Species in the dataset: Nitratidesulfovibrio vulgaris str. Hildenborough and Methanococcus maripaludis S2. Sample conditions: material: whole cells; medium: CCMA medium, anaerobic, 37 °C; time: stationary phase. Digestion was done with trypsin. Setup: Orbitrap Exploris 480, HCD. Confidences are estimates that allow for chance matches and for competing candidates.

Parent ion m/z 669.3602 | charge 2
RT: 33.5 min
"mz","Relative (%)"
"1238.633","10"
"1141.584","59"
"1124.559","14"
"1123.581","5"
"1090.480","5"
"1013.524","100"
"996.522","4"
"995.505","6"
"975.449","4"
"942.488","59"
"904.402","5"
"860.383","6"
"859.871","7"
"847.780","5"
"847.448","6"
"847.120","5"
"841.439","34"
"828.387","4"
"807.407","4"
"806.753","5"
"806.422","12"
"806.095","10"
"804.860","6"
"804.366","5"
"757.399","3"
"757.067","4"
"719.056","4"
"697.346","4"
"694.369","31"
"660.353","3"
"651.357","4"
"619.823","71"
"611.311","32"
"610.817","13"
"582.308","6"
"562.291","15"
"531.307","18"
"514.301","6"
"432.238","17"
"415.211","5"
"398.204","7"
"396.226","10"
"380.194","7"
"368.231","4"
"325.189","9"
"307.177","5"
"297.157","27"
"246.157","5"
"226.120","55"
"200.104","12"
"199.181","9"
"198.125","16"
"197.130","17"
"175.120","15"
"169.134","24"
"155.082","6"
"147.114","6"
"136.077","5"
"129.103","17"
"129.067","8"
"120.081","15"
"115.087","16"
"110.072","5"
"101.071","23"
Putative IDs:
* VPQATFYVWAR [0.99]
Share of listed intensity explained: 79%; Backbone bonds with an ion: 10 of 10; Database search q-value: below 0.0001; Species: Nitratidesulfovibrio vulgaris; Order not fixed by the main ion series: none
Matched peaks: imm(Q) at 101.071; imm(F) at 120.081; imm(Y) at 136.077; a2 at 169.134; y1 at 175.120; b2 at 197.130; internal-PQ-CO at 198.125; internal-QA at 200.104; internal-PQ at 226.120; y2 at 246.157; internal-PQA at 297.157; b3-H2O at 307.177; b3 at 325.189; a4 at 368.231; b4 at 396.226; internal-PQAT at 398.204; y3-NH3 at 415.211; y3 at 432.238; y4 at 531.307; y9-H2O 2+ at 562.291; y10-H2O 2+ at 610.817; y10-NH3 2+ at 611.311; y10 2+ at 619.823; precursor-H2O 2+ at 660.353; y5 at 694.369; b7 at 807.407; y6 at 841.439; y7 at 942.488; y8-H2O at 995.505; y8 at 1013.524; y9-H2O at 1123.581; y9-NH3 at 1124.559; y9 at 1141.584; y10 at 1238.633